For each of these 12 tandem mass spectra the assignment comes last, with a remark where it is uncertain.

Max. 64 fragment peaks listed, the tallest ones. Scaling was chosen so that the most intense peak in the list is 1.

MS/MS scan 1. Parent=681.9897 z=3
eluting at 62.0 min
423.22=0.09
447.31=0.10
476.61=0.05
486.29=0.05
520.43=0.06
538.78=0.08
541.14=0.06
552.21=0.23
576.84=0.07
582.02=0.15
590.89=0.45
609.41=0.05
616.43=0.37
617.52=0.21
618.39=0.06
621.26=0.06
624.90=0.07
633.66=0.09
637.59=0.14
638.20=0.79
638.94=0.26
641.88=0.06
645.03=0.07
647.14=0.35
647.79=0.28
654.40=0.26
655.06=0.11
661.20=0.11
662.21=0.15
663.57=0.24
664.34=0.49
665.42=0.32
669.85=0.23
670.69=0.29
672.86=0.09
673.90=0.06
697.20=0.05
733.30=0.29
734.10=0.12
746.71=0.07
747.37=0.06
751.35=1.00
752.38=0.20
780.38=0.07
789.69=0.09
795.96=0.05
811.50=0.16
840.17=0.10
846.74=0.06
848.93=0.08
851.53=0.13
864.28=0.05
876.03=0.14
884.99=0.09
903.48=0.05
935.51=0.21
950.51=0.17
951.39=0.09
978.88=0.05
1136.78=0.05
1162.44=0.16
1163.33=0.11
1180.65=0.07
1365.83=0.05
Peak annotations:
y6: 751.35
b11-H2O^2: 638.20
b10^2: 590.89
b11^2: 647.14
y6-H2O: 733.30
y4: 552.21
b16^2: 935.51
y6+i: 752.38
b8: 950.51
b14^2: 811.50
b10-H2O^2: 582.02
b15-H2O^2: 876.03
b7: 851.53
y6-H2O+i: 734.10
b8+i: 951.39
y3: 423.22
b15^2: 884.99
b10: 1180.65
y7: 864.28
Ranking: {"MSLVM[Dioxidation]AWVETIAQEM[Oxidation]TR": 0.20, "M[Dioxidation]SLVMAWVETIAQEM[Oxidation]TR": 0.10, "MSLVMAW[Dioxidation]VETIAQEM[Oxidation]TR": 0.10, "something else": 0.60}
The peaks do not settle the modification site.

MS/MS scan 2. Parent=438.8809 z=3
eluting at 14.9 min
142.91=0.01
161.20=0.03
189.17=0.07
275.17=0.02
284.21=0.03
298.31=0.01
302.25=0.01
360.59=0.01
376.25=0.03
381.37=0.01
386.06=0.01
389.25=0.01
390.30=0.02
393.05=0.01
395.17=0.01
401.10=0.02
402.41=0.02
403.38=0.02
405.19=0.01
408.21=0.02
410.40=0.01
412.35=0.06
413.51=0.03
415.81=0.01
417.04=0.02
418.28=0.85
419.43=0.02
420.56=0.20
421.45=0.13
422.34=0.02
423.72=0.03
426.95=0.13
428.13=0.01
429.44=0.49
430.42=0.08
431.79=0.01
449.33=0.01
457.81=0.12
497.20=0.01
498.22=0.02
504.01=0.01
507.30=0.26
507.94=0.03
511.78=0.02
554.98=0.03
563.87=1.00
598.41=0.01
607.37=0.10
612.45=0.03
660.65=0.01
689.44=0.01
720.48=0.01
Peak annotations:
y11^2: 563.87
y8^2: 429.44
y10^2: 507.30
y8-H2O^2 or y8-NH3^2: 420.56
y9^2: 457.81
y12^2: 607.37
b2: 189.17
y11^3: 376.25
b3-H2O: 284.21
y11-H2O^2: 554.98
a2: 161.20
y3: 275.17
Ranking: {"TSLVGHSENN[Deamidated]GAK": 0.80, "TSLVGHSEN[Deamidated]NGAK": 0.15}
The peaks do not settle the modification site.

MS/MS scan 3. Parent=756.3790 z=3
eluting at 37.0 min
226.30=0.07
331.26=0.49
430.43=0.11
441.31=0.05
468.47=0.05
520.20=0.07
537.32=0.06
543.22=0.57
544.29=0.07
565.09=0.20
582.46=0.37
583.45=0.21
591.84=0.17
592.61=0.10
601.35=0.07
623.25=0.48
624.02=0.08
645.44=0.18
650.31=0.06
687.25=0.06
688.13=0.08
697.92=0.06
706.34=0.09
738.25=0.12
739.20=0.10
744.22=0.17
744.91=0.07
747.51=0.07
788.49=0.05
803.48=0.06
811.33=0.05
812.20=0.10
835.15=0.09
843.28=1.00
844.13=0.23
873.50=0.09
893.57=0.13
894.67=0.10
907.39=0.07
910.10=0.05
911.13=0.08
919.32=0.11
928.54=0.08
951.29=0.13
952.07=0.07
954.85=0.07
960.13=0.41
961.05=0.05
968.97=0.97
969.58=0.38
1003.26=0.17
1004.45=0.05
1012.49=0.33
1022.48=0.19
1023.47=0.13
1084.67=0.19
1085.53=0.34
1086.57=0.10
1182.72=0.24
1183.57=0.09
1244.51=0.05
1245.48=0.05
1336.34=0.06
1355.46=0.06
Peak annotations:
y15^2: 843.28
b17^2: 968.97
y10^2: 543.22
y3: 331.26
y11^2: 623.25
b17-H2O^2: 960.13
b5: 582.46
y10: 1085.53
y18^2: 1012.49
b10: 1182.72
b9: 1022.48
y6: 645.44
y13^2: 744.22
b10^2: 591.84
b9+i: 1023.47
b8: 893.57
b16^2: 919.32
y4: 430.43
b14^2: 812.20
y10+i: 1086.57
y8: 873.50
b10+i: 1183.57
y12^2: 688.13
b2-H2O: 226.30
y16^2: 907.39
b12^2: 697.92
y11: 1245.48
Ranking: {"DKPLQPTIEC[Carbamidomethyl]PN[Deamidated]DLTNVPSK": 0.95}
Monoisotopic mass: 2266.1151 Da

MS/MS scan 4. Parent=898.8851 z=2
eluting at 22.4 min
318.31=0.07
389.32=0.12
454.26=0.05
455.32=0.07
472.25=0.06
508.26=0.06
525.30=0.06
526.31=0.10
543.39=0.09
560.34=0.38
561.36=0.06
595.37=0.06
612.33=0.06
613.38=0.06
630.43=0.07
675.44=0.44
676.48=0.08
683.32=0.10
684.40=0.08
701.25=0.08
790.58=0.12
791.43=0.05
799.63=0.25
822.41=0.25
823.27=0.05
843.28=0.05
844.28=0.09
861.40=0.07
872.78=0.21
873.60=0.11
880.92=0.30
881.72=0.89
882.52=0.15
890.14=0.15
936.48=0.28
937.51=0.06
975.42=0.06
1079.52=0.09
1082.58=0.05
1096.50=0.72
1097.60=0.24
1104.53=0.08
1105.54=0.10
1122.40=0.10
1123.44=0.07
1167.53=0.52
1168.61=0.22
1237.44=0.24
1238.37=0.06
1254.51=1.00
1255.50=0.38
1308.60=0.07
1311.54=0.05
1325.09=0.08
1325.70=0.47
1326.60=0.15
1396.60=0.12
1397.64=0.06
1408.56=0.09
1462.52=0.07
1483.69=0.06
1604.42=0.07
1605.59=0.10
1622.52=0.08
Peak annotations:
y11: 1254.51
y9: 1096.50
y10: 1167.53
y12: 1325.70
y6: 675.44
y11+i: 1255.50
y5: 560.34
y8: 936.48
y7: 822.41
y15^2: 799.63
y9+i: 1097.60
b12: 1237.44
y10+i: 1168.61
y12+i: 1326.60
precursor-H2O^2: 890.14
y13: 1396.60
y15-H2O^2: 790.58
y3: 389.32
b8-H2O: 683.32
b11-NH3: 1105.54
b16-NH3: 1605.59
b11: 1122.40
b6-NH3: 526.31
b6: 543.39
y9-NH3: 1079.52
b14: 1408.56
b9-NH3: 844.28
b11-H2O: 1104.53
y6+i: 676.48
b8: 701.25
b9: 861.40
b5-NH3: 455.32
y12-NH3: 1308.60
b7: 630.43
y2: 318.31
b11+i: 1123.44
b15-NH3: 1462.52
b6-H2O: 525.30
b7-NH3: 613.38
y13+i: 1397.64
b5: 472.25
b10: 975.42
y8+i: 937.51
b12+i: 1238.37
y14: 1483.69
b7-H2O: 612.33
y5+i: 561.36
b9-H2O: 843.28
y7+i: 823.27
b5-H2O: 454.26
Ranking: {"AQNSAASAC[Carbamidomethyl]NFDGNAE[Methyl]R": 0.90}
Monoisotopic mass: 1795.7544 Da

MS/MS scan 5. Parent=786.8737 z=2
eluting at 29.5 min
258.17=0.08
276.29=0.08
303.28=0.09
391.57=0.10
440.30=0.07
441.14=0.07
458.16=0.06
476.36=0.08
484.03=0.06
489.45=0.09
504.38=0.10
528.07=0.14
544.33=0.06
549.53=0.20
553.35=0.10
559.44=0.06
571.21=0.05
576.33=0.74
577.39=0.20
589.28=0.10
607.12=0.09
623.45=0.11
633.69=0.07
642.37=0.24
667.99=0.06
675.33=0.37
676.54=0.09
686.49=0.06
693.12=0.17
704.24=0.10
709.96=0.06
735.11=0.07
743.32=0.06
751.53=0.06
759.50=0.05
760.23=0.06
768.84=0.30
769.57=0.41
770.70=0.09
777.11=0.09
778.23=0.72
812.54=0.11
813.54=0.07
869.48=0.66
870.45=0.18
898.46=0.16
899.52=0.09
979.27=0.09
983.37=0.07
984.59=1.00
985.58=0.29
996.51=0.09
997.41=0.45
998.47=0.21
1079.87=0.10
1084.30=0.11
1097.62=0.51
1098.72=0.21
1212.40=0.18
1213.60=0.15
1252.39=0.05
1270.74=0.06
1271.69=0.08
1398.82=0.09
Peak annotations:
y8: 984.59
y4: 576.33
precursor-H2O^2: 778.23
y7: 869.48
y9: 1097.62
b10: 997.41
y5: 675.33
y8+i: 985.58
y11^2: 642.37
y9+i: 1098.72
b10+i: 998.47
y9^2: 549.53
y4+i: 577.39
y10: 1212.40
y7+i: 870.45
y12^2: 693.12
b9: 898.46
y6: 812.54
b11: 1084.30
b7: 704.24
b6: 589.28
b9+i: 899.52
y2: 303.28
y10^2: 607.12
b13: 1398.82
y3: 489.45
b5: 476.36
y6+i: 813.54
b12: 1270.74
b7-H2O: 686.49
b5-H2O: 458.16
y4-NH3: 559.44
b6-H2O: 571.21
Ranking: {"STTADLN[Deamidated]GHVSWQR": 0.99}
Monoisotopic mass: 1571.7328 Da

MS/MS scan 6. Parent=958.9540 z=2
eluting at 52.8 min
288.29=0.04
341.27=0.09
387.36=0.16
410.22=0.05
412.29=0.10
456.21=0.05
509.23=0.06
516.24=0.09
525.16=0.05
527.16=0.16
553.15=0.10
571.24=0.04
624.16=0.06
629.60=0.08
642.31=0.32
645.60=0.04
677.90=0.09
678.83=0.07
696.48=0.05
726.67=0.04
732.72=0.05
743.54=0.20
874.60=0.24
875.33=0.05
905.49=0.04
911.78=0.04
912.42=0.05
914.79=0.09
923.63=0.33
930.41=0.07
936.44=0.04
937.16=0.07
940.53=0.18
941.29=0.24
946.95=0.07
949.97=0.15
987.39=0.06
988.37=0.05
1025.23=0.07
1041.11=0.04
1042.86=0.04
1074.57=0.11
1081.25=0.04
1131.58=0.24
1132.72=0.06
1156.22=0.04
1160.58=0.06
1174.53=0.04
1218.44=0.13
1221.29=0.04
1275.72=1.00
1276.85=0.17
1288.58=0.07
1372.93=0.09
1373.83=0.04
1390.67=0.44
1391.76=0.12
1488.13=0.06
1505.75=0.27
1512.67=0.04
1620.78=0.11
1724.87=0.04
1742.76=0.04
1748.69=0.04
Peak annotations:
y12: 1275.72
y13: 1390.67
y18^2: 923.63
b7: 642.31
y14: 1505.75
y10: 1131.58
y7: 874.60
y6: 743.54
y12+i: 1276.85
b6: 527.16
y3: 387.36
precursor-H2O^2: 949.97
y11: 1218.44
y13+i: 1391.76
y9: 1074.57
y15: 1620.78
b5: 412.29
y4: 516.24
b14: 1288.58
b11: 930.41
y8: 987.39
b6-H2O: 509.23
b7-H2O: 624.16
y10+i: 1132.72
b11-H2O: 912.42
y8+i: 988.37
y2: 288.29
b13: 1174.53
b18: 1742.76
y17: 1748.69
b18-H2O: 1724.87
b16-H2O: 1512.67
Ranking: {"APGADDN[Deamidated]GSGSLMNLEVLR": 0.99}
Monoisotopic mass: 1915.8946 Da

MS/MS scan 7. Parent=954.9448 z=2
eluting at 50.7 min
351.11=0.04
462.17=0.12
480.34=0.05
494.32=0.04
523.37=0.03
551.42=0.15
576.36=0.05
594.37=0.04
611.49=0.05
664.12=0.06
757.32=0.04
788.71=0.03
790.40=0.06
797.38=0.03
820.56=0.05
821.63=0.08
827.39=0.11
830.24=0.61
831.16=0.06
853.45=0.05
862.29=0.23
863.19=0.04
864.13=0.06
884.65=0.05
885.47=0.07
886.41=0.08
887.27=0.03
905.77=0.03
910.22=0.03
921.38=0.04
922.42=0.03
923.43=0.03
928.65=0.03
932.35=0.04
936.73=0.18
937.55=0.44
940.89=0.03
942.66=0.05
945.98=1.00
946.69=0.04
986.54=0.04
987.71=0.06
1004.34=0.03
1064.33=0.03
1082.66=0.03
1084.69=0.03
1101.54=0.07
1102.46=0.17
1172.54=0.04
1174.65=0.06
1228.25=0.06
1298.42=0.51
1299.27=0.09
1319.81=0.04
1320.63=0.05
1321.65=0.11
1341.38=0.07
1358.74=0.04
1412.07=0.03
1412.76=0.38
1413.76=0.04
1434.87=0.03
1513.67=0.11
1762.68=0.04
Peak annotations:
precursor-H2O^2: 945.98
y10: 1298.42
y11: 1412.76
y14^2: 862.29
y8: 1102.46
y4: 551.42
y6: 827.39
y12: 1513.67
y10+i: 1299.27
b8-NH3: 790.40
b5-NH3: 480.34
b6: 611.49
b12: 1358.74
y11+i: 1413.76
y3: 494.32
y12^2: 757.32
b6-NH3: 594.37
b10: 1082.66
Ranking: {"QGPLTNPVC[Carbamidomethyl]DYLGW[Dioxidation]EK": 0.85, "something else": 0.15}
Monoisotopic mass: 1907.8724 Da

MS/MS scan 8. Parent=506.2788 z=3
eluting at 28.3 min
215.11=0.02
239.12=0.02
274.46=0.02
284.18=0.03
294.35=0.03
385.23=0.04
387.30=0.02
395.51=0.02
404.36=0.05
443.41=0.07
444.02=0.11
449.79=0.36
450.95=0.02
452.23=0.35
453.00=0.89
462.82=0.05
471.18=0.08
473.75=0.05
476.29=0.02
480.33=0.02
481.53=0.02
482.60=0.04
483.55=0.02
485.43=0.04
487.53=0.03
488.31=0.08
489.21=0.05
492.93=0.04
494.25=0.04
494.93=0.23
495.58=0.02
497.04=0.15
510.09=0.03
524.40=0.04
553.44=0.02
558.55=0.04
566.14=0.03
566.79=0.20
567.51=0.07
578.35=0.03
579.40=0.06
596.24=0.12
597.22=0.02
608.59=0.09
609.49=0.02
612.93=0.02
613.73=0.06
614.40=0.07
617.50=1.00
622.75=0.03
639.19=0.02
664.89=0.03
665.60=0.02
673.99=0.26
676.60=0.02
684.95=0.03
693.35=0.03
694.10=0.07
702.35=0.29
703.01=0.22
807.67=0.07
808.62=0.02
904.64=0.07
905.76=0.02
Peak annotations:
y11^2: 617.50
y8^2: 453.00
y12^3: 449.79
y13^2: 702.35
y12^2: 673.99
y10^2: 566.79
y12-H2O^3 or y8-H2O^2: 444.02
y11-H2O^2: 608.59
y8: 904.64
y4: 524.40
y2: 274.46
y8+i: 905.76
Ranking: {"LGITNNPPAN[Deamidated]HIVR": 0.85, "LGITNN[Deamidated]PPANHIVR": 0.05}
The peaks do not settle the modification site.
Monoisotopic mass: 1515.8158 Da

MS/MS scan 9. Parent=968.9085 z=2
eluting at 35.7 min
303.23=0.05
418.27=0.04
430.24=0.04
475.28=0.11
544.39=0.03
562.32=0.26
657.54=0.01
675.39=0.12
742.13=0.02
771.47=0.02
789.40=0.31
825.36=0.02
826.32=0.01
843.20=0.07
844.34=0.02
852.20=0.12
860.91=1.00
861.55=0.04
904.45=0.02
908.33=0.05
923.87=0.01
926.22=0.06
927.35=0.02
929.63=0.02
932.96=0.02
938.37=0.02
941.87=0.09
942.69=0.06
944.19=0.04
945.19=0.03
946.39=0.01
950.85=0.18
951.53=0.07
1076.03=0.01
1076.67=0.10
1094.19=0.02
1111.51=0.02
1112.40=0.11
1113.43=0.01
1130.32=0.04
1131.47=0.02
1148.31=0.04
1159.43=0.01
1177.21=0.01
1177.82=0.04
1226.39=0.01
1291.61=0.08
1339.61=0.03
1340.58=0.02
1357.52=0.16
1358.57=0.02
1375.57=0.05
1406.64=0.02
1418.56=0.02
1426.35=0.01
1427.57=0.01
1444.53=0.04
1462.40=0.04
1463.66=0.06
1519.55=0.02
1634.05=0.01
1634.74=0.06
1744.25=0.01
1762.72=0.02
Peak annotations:
y16^2: 860.91
y8: 789.40
y6: 562.32
b12-H2O: 1357.52
y16-H2O^2: 852.20
y7: 675.39
y5: 475.28
y10: 1076.67
y12: 1291.61
b8-H2O: 843.20
b15: 1634.74
y14: 1463.66
b12: 1375.57
y3: 303.23
b13-H2O: 1444.53
b10-H2O: 1130.32
y4: 418.27
y6-H2O: 544.39
y17^2: 904.45
b17: 1762.72
Ranking: {"ESPC[Carbamidomethyl]GDNTTWNLSGN[Deamidated]GAR": 0.98}
Monoisotopic mass: 1935.8017 Da

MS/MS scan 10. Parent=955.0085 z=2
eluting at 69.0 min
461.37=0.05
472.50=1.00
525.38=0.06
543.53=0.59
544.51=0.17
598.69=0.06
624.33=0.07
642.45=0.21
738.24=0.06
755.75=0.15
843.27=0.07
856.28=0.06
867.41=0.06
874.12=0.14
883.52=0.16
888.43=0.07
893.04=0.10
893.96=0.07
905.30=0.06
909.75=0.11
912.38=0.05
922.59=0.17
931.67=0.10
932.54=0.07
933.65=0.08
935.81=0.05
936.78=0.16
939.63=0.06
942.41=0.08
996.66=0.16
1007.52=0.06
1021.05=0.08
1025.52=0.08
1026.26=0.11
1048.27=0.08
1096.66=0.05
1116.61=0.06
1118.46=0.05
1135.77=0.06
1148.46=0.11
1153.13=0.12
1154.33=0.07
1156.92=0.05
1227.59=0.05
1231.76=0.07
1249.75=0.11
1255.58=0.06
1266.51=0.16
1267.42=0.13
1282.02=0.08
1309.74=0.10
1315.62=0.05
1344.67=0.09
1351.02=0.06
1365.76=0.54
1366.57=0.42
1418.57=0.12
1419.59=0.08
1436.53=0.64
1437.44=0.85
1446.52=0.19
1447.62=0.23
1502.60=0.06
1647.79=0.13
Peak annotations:
y4: 472.50
b14: 1436.53
y5: 543.53
b13: 1365.76
b13+i: 1366.57
y6: 642.45
y5+i: 544.51
b12: 1266.51
y10: 996.66
y9: 883.52
y7: 755.75
b12+i: 1267.42
b12-NH3: 1249.75
b9: 1025.52
y13: 1282.02
y6-H2O: 624.33
y5-H2O: 525.38
b9-H2O: 1007.52
b11-H2O: 1135.77
b8: 912.38
Ranking: {"DGYQYATILGALVAPLSR picked at isotope +1": 0.90}
Monoisotopic mass: 1907.0153 Da

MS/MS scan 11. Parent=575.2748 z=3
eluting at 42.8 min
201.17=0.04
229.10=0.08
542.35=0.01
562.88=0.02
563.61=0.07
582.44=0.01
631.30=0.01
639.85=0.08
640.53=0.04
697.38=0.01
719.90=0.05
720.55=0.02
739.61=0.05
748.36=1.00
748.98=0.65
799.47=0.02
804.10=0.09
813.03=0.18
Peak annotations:
y13^2: 748.36
y14^2: 813.03
y14-H2O^2: 804.10
b2: 229.10
y11^2: 639.85
y12^2: 719.90
a2: 201.17
y7: 799.47
Ranking: {"VEGC[Carbamidomethyl]N[Deamidated]NIHFSGFTLK": 0.55, "VEGC[Carbamidomethyl]NN[Deamidated]IHFSGFTLK": 0.30}
The peaks do not settle the modification site.
Species: Verticillium longisporum

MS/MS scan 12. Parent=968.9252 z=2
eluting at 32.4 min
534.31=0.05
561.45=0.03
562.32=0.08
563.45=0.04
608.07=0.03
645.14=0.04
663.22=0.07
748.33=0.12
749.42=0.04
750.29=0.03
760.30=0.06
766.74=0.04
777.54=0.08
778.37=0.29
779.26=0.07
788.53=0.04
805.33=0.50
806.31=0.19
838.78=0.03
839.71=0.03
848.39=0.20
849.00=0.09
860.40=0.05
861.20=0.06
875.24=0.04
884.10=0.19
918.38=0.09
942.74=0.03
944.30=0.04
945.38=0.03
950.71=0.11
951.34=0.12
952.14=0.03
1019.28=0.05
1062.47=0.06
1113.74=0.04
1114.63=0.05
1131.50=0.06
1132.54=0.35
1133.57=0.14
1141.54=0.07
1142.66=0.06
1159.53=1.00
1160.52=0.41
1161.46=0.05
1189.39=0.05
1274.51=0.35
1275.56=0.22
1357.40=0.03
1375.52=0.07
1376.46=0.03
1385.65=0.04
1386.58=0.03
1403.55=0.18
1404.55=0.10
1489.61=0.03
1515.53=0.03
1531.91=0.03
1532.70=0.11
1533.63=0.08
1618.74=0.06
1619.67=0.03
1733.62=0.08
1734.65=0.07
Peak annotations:
y12: 1159.53
y8: 805.33
y12+i: 1160.52
y13: 1274.51
b11: 1132.54
b7: 778.37
y13+i: 1275.56
y16^2: 848.39
y8+i: 806.31
y17^2: 884.10
y14: 1403.55
b11+i: 1133.57
y7: 748.33
y15: 1532.70
y14+i: 1404.55
y9: 918.38
b17: 1733.62
y15+i: 1533.63
y5: 562.32
b17+i: 1734.65
y12-H2O: 1141.54
b6: 663.22
b7+i: 779.26
b14: 1375.52
y11: 1062.47
b16: 1618.74
b7-H2O: 760.30
y12-H2O+i: 1142.66
b11-H2O: 1114.63
b5: 534.31
y15^2: 766.74
y7+i: 749.42
y14-H2O: 1385.65
b16+i: 1619.67
y15-NH3: 1515.53
b15: 1489.61
b14+i: 1376.46
Ranking: {"GIAYQ[Deamidated]EDPSGLGGENEDGK": 0.98}
Monoisotopic mass: 1935.8334 Da

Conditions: The sample under study is from Verticillium longisporum. Recorded for this sample: strain: Vl43; material: culture supernatant (exoproteome); medium: simulated xylem medium; time: 4 days in test medium after 4 days pre-culture. Peptides were generated by digestion with trypsin. Peptides were fragmented with CID and the spectra were recorded on LTQ Orbitrap Velos. Fragment tolerance: 0.5 m/z.